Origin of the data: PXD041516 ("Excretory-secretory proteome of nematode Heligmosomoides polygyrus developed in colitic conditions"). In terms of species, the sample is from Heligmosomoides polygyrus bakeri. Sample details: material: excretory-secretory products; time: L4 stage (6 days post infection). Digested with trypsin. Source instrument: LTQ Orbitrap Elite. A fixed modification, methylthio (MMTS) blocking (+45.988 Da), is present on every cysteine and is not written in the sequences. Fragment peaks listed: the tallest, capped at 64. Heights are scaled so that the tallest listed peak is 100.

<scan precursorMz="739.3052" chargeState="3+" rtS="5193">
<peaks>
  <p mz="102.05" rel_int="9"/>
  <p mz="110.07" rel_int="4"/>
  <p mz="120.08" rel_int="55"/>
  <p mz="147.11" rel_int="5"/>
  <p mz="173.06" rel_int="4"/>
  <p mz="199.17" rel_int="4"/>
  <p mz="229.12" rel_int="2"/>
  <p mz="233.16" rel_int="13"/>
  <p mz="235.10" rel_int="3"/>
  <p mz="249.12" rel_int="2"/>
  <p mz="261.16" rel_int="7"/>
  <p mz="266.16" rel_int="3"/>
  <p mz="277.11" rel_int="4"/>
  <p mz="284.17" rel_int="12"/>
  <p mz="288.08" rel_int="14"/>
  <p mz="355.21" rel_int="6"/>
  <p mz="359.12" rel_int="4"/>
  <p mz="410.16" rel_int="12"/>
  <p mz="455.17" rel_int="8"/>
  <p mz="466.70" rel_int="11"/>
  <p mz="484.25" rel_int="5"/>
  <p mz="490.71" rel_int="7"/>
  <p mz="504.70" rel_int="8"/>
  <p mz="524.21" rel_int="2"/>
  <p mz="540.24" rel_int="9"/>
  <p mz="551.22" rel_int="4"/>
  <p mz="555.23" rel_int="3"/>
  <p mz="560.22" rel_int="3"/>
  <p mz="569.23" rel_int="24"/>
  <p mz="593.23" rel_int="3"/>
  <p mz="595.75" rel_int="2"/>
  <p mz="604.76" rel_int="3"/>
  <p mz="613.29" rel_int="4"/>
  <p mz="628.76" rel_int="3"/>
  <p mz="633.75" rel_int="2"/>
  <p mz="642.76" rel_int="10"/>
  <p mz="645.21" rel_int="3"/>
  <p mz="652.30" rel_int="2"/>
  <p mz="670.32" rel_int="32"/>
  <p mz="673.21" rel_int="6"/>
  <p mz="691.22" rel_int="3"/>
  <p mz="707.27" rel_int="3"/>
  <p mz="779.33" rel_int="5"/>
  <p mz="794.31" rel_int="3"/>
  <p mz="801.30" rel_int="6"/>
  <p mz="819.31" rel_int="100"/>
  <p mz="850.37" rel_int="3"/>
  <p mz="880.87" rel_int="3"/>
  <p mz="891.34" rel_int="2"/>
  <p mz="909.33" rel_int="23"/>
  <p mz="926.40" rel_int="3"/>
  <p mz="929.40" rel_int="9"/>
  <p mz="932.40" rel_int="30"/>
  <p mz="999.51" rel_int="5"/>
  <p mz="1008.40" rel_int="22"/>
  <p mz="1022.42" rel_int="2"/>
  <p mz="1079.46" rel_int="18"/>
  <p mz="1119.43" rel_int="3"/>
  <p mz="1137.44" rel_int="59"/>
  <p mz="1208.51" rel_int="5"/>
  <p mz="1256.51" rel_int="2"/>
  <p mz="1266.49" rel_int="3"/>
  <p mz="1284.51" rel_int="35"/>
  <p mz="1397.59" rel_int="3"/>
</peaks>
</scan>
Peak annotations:
147.11: y(1)
284.17: y(2)
355.21: y(3)
484.25: y(4)
613.29: y(5)
670.32: y(6)
819.31: y(7)
410.16: y(7)^2
932.40: y(8)
466.70: y(8)^2
1079.46: y(9)
540.24: y(9)^2
1208.51: y(10)
604.76: y(10)^2
880.87: y(15)^2
929.40: y(16)^2
173.06: b(2)
288.08: b(3)
359.12: b(4)
593.23: b(6)
707.27: b(7)
794.31: b(8)
909.33: b(9)
455.17: b(9)^2
1008.40: b(10)
504.70: b(10)^2
1137.44: b(11)
569.23: b(11)^2
1284.51: b(12)
642.76: b(12)^2
1397.59: b(13)
266.16: y(2)-18
652.30: y(6)-18
801.30: y(7)-18
595.75: y(10)-18^2
1119.43: b(11)-18
560.22: b(11)-18^2
1266.49: b(12)-18
633.75: b(12)-18^2
229.12: int(VE)
233.16: int(FI-28)
261.16: int(FI)
551.22: int(PHNSD)
102.05: imm(E)
110.07: imm(H)
120.08: imm(F)
Peptide: DGDAPHNSDVEFICGEEAHK
Confidence: very high
Theoretical neutral mass: 2214.8946 Da
Precursor error: -0.4 ppm
Explained intensity: 90%
Bonds covered: 18 of 19
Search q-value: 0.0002
Protein match: Sushi domain-containing protein (HPBE_LOCUS4420, A0A183FDQ9)
Species: Heligmosomoides polygyrus
Neutral mass: 2214.894 Da